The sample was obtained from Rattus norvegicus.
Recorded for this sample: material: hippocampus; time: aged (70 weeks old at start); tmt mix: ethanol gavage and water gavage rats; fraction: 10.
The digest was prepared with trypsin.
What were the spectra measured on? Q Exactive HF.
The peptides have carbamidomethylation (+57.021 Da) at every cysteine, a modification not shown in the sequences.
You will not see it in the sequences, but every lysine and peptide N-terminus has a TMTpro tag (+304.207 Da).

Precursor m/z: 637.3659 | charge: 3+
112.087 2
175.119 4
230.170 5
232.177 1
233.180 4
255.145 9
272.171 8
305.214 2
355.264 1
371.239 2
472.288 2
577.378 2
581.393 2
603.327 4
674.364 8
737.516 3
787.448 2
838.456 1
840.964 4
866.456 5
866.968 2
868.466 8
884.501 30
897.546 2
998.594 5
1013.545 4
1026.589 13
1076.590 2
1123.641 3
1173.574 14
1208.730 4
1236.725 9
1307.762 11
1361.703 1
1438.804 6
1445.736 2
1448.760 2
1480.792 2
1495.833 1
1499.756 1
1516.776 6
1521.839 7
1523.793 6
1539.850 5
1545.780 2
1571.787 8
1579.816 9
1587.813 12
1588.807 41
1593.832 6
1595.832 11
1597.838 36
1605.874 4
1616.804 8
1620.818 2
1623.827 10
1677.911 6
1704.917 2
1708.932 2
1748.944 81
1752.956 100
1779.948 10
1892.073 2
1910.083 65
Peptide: KCEPIAMTVPR
Certainty: 0.99
Alternatives: none in contention
Molecular formula: C71[13C]14H146N18[15N]4O22S2
Precursor mass error: -0.8 ppm
Matched intensity: 35%
Bonds covered: 10 of 10
Neutral mass: 1909.076 Da
Stretches of unproven order: none
Marked peaks:
- 112.087: imm R-NH3
- 175.119: y1
- 255.145: y2-NH3
- 272.171: y2
- 305.214: whole tag
- 371.239: y3
- 472.288: y4
- 603.327: y5
- 674.364: y6
- 737.516: b1
- 787.448: y7
- 884.501: y8
- 897.546: b2
- 998.594: a3
- 1013.545: y9
- 1026.589: b3
- 1123.641: b4
- 1173.574: y10
- 1208.730: a5
- 1236.725: b5
- 1307.762: b6
- 1438.804: b7
- 1521.839: b8-H2O
- 1539.850: b8
- 1910.083: precursor